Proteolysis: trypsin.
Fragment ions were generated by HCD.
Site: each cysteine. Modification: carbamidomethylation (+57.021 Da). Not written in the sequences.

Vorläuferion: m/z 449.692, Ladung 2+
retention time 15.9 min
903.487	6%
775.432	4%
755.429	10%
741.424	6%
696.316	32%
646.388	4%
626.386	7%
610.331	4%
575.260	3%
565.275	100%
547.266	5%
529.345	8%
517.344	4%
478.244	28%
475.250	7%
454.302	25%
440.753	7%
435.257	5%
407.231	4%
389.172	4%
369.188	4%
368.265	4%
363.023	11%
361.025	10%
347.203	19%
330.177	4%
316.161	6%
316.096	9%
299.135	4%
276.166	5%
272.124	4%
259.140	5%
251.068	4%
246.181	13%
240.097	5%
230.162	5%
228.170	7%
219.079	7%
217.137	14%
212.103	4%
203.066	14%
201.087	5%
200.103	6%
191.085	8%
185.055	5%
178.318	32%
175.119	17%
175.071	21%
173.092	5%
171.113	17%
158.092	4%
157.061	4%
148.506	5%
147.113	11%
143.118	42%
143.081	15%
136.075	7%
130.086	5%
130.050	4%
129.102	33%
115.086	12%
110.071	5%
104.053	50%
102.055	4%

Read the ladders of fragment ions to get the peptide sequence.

The precursor is at m/z 449.692, its charge is 2+, and its neutral mass is 897.369 Da.

y series from the C-terminal end, starting value H2O + H+ (19.018):
y1 175.119: +156.101 = R
y2 276.166: +101.047 = T
y3 347.203: +71.037 = A
y4 478.244: +131.041 = M
y5 565.275: +87.031 = S
y6 696.316: +131.041 = M
Beyond the last y ion, up to the whole peptide (MH+): 202.06 = a gap that fits A + M, or D + S (order open)

These steps get as far as [202.06 Da]MSMATR, leaving the gaps open.

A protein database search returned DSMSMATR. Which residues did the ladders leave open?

202.06 = DS (calculated 202.059)
The peptide's calculated mass is 897.368 Da.

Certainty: 0.99
Assigned peaks:
| m/z | ion |
|---|---|
| 175.119 | y1 |
| 276.166 | y2 |
| 347.203 | y3 |
| 478.244 | y4 |
| 565.275 | y5 |
| 696.316 | y6 |
| 203.066 | b2 |
| 158.092 | y1-NH3 |
| 259.140 | y2-NH3 |
| 330.177 | y3-NH3 |
| 547.266 | y5-H2O |
| 185.055 | b2-H2O |
| 316.096 | b3-H2O |
| 175.071 | a2 |
| 173.092 | int AT |
| 191.085 | int SM-CO |
| 219.079 | int SM |
| 104.053 | imm M |
Likely co-fragmented peptide: AAEATPPIK (2+, m/z 449.26): b2 143.081, y1 147.113, b3 272.124, y4 454.302, y6 626.386, y7 755.429